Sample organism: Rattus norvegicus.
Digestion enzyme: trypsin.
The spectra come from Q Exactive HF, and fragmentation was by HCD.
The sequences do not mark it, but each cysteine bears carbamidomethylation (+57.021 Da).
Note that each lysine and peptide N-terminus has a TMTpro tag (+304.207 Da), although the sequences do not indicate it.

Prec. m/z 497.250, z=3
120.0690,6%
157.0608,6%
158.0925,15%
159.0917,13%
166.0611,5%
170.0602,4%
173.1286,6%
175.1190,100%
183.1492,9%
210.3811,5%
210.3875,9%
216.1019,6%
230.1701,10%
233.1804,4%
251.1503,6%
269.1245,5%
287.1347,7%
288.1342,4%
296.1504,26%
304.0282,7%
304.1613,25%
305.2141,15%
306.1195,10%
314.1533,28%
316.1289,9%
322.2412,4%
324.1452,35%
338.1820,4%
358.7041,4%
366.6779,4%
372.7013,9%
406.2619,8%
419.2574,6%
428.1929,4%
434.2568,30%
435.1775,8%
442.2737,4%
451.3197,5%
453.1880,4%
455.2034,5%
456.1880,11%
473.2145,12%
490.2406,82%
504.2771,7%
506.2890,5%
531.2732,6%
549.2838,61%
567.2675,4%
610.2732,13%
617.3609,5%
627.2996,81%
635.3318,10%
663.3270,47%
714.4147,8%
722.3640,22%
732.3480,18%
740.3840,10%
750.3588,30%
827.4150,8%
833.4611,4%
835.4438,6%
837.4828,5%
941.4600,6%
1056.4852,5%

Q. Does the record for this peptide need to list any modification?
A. No, nothing to report.

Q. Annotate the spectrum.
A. y1+ +R at 175.1190; y2+ +E at 304.1613; y3+ +W at 490.2406; y4+ +H at 627.2996; y4++ at 314.1533; y5+ +I at 740.3840; y6+ +S at 827.4150; y7+ +N at 941.4600; y8+ +D at 1056.4852; b1+ +E at 434.2568; b2+ +D at 549.2838; b3+ +N at 663.3270; b4+ +S at 750.3588; y1-NH3+ at 158.0925; y2-NH3+ at 287.1347; y3-NH3+ at 473.2145; y4-NH3+ at 610.2732; b2-H2O+ at 531.2732; b4-H2O+ at 732.3480; a1+ at 406.2619; a3+ at 635.3318; a4+ at 722.3640; int(IH) at 251.1503; int(WE-CO) at 288.1342; int(HW-CO) at 296.1504; int(WE) at 316.1289; int(HW) at 324.1452; int(SIH) at 338.1820; int(HWE-H2O) at 435.1775; int(HWE) at 453.1880; W immonium at 159.0917; tag ion at 305.2141

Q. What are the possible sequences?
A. EDNSIHWER
How sure: 99%

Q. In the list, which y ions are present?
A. y1, y2, y3, y4, y5, y6, y7 and y8.

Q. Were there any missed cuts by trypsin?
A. Zero.

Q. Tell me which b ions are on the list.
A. b1, b2, b3 and b4.